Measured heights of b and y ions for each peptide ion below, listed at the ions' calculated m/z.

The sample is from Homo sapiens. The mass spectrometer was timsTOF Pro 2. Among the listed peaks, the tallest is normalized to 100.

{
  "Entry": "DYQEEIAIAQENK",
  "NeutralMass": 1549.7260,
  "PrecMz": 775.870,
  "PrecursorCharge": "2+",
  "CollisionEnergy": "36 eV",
  "peaks": [[261.156, 64, "y2"], [279.098, 58, "b2"], [390.198, 48, "y3"], [407.156, 48, "b3"], [518.257, 60, "y4"], [536.199, 42, "b4"], [589.294, 70, "y5"], [665.241, 100, "b5"], [702.378, 71, "y6"], [773.415, 73, "y7"], [778.325, 56, "b6"], [849.362, 65, "b7"], [886.499, 39, "y8"], [962.447, 65, "b8"], [1015.542, 55, "y9"], [1033.484, 25, "b9"], [1144.584, 23, "y10"], [1272.643, 35, "y11"], [1404.628, 26, "b12"]]
}

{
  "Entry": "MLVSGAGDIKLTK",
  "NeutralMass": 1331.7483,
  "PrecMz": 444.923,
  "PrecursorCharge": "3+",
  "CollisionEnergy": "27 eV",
  "peaks": [[245.132, 38, "b2"], [248.160, 30, "y2"], [344.200, 12, "b3"], [361.245, 11, "y3"], [387.740, 25, "y7²⁺"], [423.258, 51, "y8²⁺"], [451.769, 11, "y9²⁺"], [489.340, 28, "y4"], [495.285, 52, "y10²⁺"], [543.305, 29, "b11²⁺"], [544.819, 38, "y11²⁺"], [559.291, 10, "b6"], [601.361, 27, "y12²⁺"], [602.424, 35, "y5"], [717.451, 54, "y6"], [774.472, 61, "y7"], [845.509, 16, "y8"], [902.531, 42, "y9"], [989.563, 100, "y10"]]
}

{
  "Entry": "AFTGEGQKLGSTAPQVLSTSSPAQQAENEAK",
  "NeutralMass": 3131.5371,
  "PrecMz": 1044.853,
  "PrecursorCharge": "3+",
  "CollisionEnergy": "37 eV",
  "peaks": [[218.150, 52, "y2"], [347.193, 34, "y3"], [461.235, 60, "y4"], [506.225, 74, "b5"], [586.781, 48, "y11²⁺"], [590.278, 54, "y5"], [661.315, 69, "y6"], [737.370, 58, "b15²⁺"], [780.879, 100, "y15²⁺"], [786.904, 52, "b16²⁺"], [789.374, 11, "y7"], [843.446, 62, "b17²⁺"], [886.963, 37, "b18²⁺"], [937.486, 66, "b19²⁺"], [942.969, 84, "y18²⁺"], [981.002, 81, "b20²⁺"], [988.469, 71, "y9"], [1024.518, 53, "b21²⁺"], [1085.522, 64, "y10"], [1172.554, 20, "y11"], [1221.627, 24, "y24²⁺"], [1248.622, 13, "b13"], [1259.586, 10, "y12"], [1272.141, 38, "b26²⁺"], [1285.656, 30, "y25²⁺"], [1314.167, 49, "y26²⁺"], [1360.634, 34, "y13"], [1447.666, 34, "y14"], [1458.204, 56, "b29²⁺"], [1493.723, 47, "b30²⁺"], [1560.750, 51, "y15"]]
}

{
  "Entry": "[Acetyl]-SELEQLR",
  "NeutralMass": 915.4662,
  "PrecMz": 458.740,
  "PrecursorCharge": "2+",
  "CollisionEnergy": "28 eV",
  "peaks": [[259.092, 8, "b2"], [288.203, 28, "y2"], [372.177, 23, "b3"], [416.262, 45, "y3"], [501.219, 7, "b4"], [545.304, 100, "y4"], [658.388, 67, "y5"], [742.362, 4, "b6"], [787.431, 21, "y6"]]
}

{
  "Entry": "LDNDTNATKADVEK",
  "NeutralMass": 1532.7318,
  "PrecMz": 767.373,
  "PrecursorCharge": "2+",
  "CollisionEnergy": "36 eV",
  "peaks": [[229.118, 65, "b2"], [276.155, 96, "y2"], [375.224, 62, "y3"], [458.188, 77, "b4"], [490.251, 67, "y4"], [559.236, 64, "b5"], [561.288, 59, "y5"], [673.279, 51, "b6"], [689.383, 60, "y6"], [744.316, 54, "b7"], [790.430, 47, "y7"], [845.364, 40, "b8"], [861.468, 100, "y8"], [973.458, 53, "b9"], [975.511, 55, "y9"], [1076.558, 52, "y10"], [1159.523, 28, "b11"], [1191.585, 31, "y11"], [1258.591, 26, "b12"], [1305.628, 21, "y12"]]
}